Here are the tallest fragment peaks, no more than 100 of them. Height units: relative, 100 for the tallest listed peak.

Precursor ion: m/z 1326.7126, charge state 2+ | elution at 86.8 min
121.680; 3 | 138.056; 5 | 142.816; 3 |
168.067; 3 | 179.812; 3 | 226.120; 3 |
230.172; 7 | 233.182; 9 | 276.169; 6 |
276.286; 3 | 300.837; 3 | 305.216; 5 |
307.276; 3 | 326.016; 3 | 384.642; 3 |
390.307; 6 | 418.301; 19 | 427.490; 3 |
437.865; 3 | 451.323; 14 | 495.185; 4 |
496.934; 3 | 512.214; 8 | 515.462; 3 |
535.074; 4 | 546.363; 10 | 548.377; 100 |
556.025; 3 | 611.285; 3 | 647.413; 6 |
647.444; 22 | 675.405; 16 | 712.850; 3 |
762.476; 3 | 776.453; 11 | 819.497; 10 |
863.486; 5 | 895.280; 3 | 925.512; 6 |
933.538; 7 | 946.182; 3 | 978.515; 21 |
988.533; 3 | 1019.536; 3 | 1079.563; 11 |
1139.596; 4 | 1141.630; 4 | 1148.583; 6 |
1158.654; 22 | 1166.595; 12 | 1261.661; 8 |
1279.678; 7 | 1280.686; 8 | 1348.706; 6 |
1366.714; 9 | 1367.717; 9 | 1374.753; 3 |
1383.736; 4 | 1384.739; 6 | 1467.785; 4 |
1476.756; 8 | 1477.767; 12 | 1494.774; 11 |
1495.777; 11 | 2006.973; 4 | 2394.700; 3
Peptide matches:
- [+304.2071]-LQETSDTSLSQPQNGDVPK[+304.2071] (almost certain, 99%)
Modifications: a TMTpro tag on the N-terminus and a TMTpro tag on K19
Calculated mass: 2651.3899 Da
Intensity explained: 77%
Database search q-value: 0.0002
From protein: ATP-dependent RNA helicase DDX18 (Ddx18, Q8K363)
Observed mass: 2651.411 Da
Fragment assignments: {"451.323": "y1", "548.377": "y2", "647.444": "y3", "762.476": "y4", "819.497": "y5", "933.538": "y6", "1158.654": "y8", "418.301": "b1", "546.363": "b2", "675.405": "b3", "776.453": "b4", "863.486": "b5", "978.515": "b6", "1079.563": "b7", "1166.595": "b8", "1279.678": "b9", "1366.714": "b10", "1494.774": "b11", "1141.630": "y8-17", "1148.583": "b8-18", "1261.661": "b9-18", "1348.706": "b10-18", "1476.756": "b11-18", "390.307": "a1", "647.413": "a3", "226.120": "internal QP", "512.214": "internal PQNGD", "611.285": "internal PQNGDV", "305.216": "tag ion", "1280.686": "b9 iso1", "1367.717": "b10 iso1", "1477.767": "b11-18 iso1", "1495.777": "b11 iso1"}

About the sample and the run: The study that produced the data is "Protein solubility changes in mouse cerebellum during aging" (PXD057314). The origin of the sample is Mus musculus. Experimental condition: run type: fraction series; material: cerebellum; fraction: 54. Protein cleavage by trypsin. Acquisition: HCD on Orbitrap Exploris 480.